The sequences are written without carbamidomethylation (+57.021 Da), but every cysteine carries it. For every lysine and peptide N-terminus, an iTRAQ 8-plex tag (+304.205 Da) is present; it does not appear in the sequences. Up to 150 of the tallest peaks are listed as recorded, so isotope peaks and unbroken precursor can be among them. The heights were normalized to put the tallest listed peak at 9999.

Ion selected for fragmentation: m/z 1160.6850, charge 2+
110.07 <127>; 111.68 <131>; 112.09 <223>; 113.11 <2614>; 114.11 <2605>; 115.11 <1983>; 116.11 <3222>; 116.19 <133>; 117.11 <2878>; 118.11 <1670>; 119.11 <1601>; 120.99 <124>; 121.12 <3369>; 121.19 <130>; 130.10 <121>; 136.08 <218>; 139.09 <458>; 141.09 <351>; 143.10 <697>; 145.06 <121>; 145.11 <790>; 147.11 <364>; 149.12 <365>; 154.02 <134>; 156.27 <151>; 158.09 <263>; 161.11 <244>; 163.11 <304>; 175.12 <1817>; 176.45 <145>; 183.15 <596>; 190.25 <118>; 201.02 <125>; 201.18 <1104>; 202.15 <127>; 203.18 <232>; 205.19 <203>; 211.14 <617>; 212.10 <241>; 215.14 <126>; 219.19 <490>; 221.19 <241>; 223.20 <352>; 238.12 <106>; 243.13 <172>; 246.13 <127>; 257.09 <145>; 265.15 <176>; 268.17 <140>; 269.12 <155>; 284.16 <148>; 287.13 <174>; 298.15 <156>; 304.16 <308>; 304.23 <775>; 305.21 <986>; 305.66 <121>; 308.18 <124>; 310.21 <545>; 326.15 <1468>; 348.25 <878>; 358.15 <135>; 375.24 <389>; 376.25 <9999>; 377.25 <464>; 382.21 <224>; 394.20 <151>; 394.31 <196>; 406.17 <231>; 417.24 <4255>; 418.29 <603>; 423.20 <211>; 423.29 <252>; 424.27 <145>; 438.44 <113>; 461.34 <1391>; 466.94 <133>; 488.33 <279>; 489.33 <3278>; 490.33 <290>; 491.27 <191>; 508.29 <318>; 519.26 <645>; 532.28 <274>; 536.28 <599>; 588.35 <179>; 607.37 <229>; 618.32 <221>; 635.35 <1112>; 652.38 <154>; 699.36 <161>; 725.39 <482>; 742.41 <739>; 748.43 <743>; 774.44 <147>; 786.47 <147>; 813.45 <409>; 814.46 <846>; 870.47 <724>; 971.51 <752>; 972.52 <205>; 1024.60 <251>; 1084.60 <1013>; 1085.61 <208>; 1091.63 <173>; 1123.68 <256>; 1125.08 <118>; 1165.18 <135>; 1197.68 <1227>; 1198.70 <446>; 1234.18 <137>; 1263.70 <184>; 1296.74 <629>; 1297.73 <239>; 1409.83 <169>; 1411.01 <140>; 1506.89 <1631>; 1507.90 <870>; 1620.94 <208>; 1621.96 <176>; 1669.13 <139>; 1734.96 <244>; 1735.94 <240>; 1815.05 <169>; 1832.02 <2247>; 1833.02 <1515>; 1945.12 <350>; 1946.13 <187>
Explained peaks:
112.09  Imm-R-NH3
113.11  reporter
114.11  reporter
115.11  reporter
116.11  reporter
117.11  reporter
118.11  reporter
119.11  reporter
121.12  reporter
158.09  y1-NH3
175.12  y1
183.15  internal LP-CO
211.14  internal LP
212.10  internal NP
215.14  internal LT
243.13  internal LQ[+0.9840]
268.17  internal LPG
269.12  internal GNP
287.13  y2-NH3
304.16  y2
310.21  internal PLV
326.15  internal PGGN
348.25  a1
376.25  b1
377.25  b1 isotope
382.21  internal GNPL
417.24  y3
423.20  internal PGGNP
423.29  internal PLVI
461.34  a2
489.33  b2
490.33  b2 isotope
532.28  y4
536.28  internal PGGNPL
725.39  y6-NH3
742.41  y6
786.47  a6
813.45  y7
814.46  b6
870.47  y8
971.51  y9
972.52  y9 isotope
1024.60  b8
1084.60  y10
1085.61  y10 isotope
1123.68  b9
1197.68  y11
1296.74  y12
1409.83  y13
1506.89  y14
1507.90  y14 isotope
1620.94  y15
1734.96  y17
1832.02  y18
1833.02  y18 isotope
1945.12  y19
1946.13  y19 isotope
Potential peptides:
#1 ALPGGNPLVILTGAPLDLQ[+0.9840]R (99%)
PTMs: deamidation on Q19
Molecular formula: C98[13C]7H178N27[15N]O30
Calculated mass: 2319.3469 Da
Matched intensity: 76%
Backbone bonds with an ion: 17 of 19
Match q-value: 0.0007

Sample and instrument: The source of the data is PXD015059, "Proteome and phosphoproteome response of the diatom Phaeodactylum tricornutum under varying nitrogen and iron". Biological source: Phaeodactylum tricornutum. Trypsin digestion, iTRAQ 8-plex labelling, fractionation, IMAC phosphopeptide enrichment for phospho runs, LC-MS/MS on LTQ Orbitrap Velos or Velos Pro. The sample: material: cells. enzyme=trypsin. Acquisition instrument: LTQ Orbitrap Velos.